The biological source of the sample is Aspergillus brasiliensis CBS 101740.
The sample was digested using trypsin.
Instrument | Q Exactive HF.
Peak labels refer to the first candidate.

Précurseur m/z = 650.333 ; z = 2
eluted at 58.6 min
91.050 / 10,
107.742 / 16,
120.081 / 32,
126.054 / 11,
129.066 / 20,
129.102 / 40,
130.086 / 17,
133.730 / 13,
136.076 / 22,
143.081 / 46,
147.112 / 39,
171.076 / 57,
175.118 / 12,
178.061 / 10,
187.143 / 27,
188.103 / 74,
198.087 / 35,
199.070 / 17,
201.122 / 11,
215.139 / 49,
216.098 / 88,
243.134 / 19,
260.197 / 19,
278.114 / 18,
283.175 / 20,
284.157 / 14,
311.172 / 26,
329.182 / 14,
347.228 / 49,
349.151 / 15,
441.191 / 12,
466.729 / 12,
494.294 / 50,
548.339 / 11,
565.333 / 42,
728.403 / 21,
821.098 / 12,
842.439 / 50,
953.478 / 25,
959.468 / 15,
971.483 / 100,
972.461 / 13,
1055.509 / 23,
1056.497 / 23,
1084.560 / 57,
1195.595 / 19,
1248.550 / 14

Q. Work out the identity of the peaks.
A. {"y1": 147.112, "y2": 260.197, "y3": 347.228, "y4": 494.294, "y5": 565.333, "y6": 728.403, "y7": 842.439, "y8": 971.483, "y9": 1084.560, "b2": 216.098, "b3": 329.182, "y1-H2O": 129.102, "y1-NH3": 130.086, "y8-H2O": 953.478, "b2-H2O": 198.087, "b2-NH3": 199.070, "b3-H2O": 311.172, "b4-NH3": 441.191, "a2": 188.103, "internal TL-CO": 187.143, "internal SL": 201.122, "internal TL": 215.139, "internal LE": 243.134, "internal NY": 278.114, "internal NYA": 349.151, "imm F": 120.081, "imm Y": 136.076}

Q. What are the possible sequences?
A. NTLENYAFSLK, very high, 99%

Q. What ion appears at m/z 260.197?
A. m/z 260.197 is identified as y2, representing the last 2 residues (LK), charge 1+.

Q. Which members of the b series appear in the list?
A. b2 and b3.

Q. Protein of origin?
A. Endoplasmic reticulum chaperone BIP (ASPBRDRAFT_25437, A0A1L9V1X6), residues 582 to 592.